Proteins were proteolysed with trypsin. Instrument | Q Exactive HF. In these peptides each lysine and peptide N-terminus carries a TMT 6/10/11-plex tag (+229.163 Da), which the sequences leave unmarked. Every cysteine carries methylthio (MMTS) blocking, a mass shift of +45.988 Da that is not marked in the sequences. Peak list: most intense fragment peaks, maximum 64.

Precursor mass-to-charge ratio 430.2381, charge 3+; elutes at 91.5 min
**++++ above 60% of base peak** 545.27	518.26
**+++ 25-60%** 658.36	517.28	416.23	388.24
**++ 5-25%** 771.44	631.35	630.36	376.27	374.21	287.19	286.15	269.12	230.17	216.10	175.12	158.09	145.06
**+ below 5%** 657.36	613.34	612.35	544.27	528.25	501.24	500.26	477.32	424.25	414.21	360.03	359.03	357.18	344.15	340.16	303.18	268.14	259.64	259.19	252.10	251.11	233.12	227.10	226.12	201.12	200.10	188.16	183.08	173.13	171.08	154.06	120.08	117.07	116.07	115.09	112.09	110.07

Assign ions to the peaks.
y1 at 175.12, y2 at 303.18, y3 at 374.21, y5 at 518.26, y5++ at 259.64, y6 at 631.35, b1 at 287.19, b2 at 416.23, b3 at 545.27, b4 at 658.36, b5 at 771.44, y1-NH3 at 158.09, y2-NH3 at 286.15, y3-NH3 at 357.18, y4-NH3 at 414.21, y5-H2O at 500.26, y5-NH3 at 501.24, y6-H2O at 613.34, a1 at 259.19, a2 at 388.24, a3 at 517.28, a4 at 630.36, internal SG-CO at 117.07, internal SG at 145.06, internal LS-CO at 173.13, internal AQ at 200.10, internal LS at 201.12, internal SGA at 216.10, internal SGAQ at 344.15, R-NH3 immonium at 112.09, tag ion at 230.17

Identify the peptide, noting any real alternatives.
GEEILSGAQR
Conf.: confident, 99%

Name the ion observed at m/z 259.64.
m/z 259.64 is assigned as y5++, that is, the last 5 residues (SGAQR), charge 2+.